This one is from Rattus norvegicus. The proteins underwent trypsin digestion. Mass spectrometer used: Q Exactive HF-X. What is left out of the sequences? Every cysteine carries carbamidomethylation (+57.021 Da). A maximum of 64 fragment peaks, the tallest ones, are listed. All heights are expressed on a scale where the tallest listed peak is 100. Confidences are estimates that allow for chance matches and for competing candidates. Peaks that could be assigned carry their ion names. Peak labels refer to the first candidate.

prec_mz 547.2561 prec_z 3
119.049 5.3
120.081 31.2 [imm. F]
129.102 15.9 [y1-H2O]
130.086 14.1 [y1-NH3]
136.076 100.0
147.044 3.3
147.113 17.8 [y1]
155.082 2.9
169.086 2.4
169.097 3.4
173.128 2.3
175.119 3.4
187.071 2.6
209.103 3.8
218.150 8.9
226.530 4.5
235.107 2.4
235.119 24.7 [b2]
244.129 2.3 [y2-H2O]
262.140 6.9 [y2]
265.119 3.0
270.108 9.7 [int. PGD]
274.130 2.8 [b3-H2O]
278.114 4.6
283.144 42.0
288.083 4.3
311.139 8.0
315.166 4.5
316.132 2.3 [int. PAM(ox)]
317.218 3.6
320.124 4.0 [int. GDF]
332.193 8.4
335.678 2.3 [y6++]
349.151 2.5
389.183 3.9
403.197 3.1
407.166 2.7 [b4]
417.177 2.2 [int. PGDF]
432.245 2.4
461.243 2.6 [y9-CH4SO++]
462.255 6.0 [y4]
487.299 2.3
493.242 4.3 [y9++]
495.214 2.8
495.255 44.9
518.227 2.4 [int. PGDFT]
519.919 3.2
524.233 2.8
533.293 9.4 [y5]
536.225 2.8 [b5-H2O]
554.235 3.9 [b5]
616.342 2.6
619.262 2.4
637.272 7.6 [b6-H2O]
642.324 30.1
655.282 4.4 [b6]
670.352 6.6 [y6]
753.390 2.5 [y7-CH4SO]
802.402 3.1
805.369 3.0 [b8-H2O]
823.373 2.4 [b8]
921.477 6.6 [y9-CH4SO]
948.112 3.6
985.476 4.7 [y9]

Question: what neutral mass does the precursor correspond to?
Take the m/z, subtract 1.00728, multiply what remains by 3, and you get 1638.746 Da.

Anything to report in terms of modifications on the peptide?
Yes: oxidation on M9.

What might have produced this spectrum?
HPGDFTPAM(ox)HASLDK
Conf.: 0.95
Could also be: none

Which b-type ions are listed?
b2, b4, b5, b6 and b8.

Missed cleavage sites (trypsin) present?
No.

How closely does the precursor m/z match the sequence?
Calculated m/z: 547.2560; error: +0.3 ppm.